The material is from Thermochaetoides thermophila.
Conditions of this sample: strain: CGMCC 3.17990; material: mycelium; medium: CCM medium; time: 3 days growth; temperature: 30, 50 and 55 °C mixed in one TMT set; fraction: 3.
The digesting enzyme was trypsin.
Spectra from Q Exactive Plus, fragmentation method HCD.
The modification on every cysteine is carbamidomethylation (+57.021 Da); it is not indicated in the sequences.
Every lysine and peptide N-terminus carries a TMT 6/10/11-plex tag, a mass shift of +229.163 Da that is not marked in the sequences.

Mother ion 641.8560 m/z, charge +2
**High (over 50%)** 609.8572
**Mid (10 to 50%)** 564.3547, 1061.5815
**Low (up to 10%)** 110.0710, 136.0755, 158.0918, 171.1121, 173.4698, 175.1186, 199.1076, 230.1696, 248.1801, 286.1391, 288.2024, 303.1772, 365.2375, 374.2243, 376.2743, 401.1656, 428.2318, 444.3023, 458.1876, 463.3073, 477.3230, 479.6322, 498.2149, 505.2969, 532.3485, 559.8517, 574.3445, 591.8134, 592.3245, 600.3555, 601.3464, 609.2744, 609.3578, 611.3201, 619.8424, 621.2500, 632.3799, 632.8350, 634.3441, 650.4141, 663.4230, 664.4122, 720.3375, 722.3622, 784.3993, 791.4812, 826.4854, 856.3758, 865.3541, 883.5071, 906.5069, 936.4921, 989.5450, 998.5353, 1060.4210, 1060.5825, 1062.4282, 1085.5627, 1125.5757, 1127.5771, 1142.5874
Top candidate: M[Oxidation]DSNLTK
Conf.: probable, 90%
Molecular formula: C48[13C]8H97N11[15N]2O18S
Explained intensity: 42%
Cleavages seen: 4 of 6
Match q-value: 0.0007
From protein: Methyltransferase-like protein (CTHT_0058360, G0SCT5)
Position in protein: 210-216
Organism: Chaetomium thermophilum
Observed mass: 1281.697 Da
Ions assigned: 609.86 = prec-CH4SO++, 230.17 = tag ion, 376.27 = y1+, 791.48 = y5+, 906.51 = y6+, 428.23 = b2-CH4SO+, 477.32 = y2+